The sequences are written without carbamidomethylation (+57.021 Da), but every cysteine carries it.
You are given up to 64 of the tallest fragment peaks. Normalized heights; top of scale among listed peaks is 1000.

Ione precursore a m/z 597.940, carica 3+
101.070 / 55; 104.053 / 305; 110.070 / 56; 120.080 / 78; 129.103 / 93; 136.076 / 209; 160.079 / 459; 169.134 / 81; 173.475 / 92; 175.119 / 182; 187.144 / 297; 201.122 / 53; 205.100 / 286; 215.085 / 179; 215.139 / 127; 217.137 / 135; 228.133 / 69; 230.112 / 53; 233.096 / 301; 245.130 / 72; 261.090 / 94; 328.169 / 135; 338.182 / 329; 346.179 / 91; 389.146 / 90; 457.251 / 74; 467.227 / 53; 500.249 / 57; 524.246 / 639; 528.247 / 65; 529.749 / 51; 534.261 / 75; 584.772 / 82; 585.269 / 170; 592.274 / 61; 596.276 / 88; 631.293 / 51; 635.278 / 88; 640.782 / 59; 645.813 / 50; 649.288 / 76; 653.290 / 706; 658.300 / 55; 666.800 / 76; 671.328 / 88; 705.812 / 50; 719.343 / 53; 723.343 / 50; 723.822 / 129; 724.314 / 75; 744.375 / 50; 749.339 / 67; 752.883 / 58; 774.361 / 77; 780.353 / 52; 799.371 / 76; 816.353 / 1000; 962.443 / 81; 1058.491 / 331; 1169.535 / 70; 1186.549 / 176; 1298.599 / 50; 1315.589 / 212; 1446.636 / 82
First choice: MTIMEQK(gg)YEGEYR
Match probability: 0.99
Not ruled out: -
Chemical formula: C76H118N20O26S2
Monoisotopic mass: 1790.7968 Da
Precursor neutral mass: 1790.798 Da
Residues the ladder does not order: M1-T2
Fragment annotation: {"y1": 175.12, "y2": 338.18, "y3": 467.23, "y4": 524.25, "y5": 653.29, "y6": 816.35, "y7": 1058.49, "y7 2+": 529.75, "y8": 1186.55, "y9": 1315.59, "y9 2+": 658.30, "y10": 1446.64, "y10 2+": 723.82, "b2": 233.10, "b3": 346.18, "y5-H2O": 635.28, "y8-H2O 2+": 584.77, "y8-NH3 2+": 585.27, "b2-H2O": 215.09, "b3-H2O": 328.17, "a2": 205.10, "int(TI-CO)": 187.14, "int(TI)": 215.14, "int(IM-CO)": 217.14, "int(IM)": 245.13, "int(ME)": 261.09, "int(MEQ)": 389.15, "int(EQK(gg))": 500.25, "int(K(gg)YEG)": 592.27, "immonium Q": 101.07, "immonium M": 104.05, "immonium Y": 136.08}

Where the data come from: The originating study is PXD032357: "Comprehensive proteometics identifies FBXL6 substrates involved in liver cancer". The specimen is from Mus musculus. Sample details: material: liver tissue; health: hepatocellular carcinoma. The proteins were cleaved with trypsin. These are HCD spectra acquired on Orbitrap Fusion.